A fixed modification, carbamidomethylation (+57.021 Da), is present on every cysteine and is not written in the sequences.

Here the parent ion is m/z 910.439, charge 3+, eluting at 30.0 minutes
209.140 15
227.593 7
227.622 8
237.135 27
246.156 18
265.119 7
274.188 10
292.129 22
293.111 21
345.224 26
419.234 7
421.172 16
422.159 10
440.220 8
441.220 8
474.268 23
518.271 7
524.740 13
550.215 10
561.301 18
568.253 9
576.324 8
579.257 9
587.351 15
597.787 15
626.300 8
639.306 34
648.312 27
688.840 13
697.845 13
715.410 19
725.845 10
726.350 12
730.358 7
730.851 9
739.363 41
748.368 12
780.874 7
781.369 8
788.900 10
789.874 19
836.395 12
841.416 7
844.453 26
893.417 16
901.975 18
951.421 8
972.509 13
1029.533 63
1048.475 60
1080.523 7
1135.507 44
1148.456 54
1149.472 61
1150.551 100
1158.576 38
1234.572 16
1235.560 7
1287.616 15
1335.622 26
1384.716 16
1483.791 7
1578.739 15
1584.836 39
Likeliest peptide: INHSGHTGYLNTVTVSPDGSLCASGGK
Posterior probability: 0.90
Modified residues: only the fixed ones; Theoretical neutral mass: 2728.2875 Da; Matched intensity: 30%; Bonds covered: 10 of 26; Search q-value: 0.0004; Protein match: Small ribosomal subunit protein RACK1 (PSYICH_LOCUS9786, A0A9P0D1D7); Position in protein: 186-212; Protein's organism: Psylliodes chrysocephalus; Neutral mass: 2728.295 Da
Marked peaks:
y6: 579.257
y9: 836.395
y10: 951.421
y11: 1048.475
y11²⁺: 524.740
y12: 1135.507
y12²⁺: 568.253
y13: 1234.572
y14: 1335.622
b10: 1080.523
b11²⁺: 597.787
b12²⁺: 648.312
b13²⁺: 697.845
b14²⁺: 748.368
b16²⁺: 841.416
b12-H2O²⁺: 639.306
b13-H2O²⁺: 688.840
b14-H2O²⁺: 739.363
b15-H2O²⁺: 788.900

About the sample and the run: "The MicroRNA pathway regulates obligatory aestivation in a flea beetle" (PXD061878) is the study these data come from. Derived from Psylliodes chrysocephalus. Cleavage enzyme: trypsin. How were the spectra acquired? On Q Exactive, using HCD.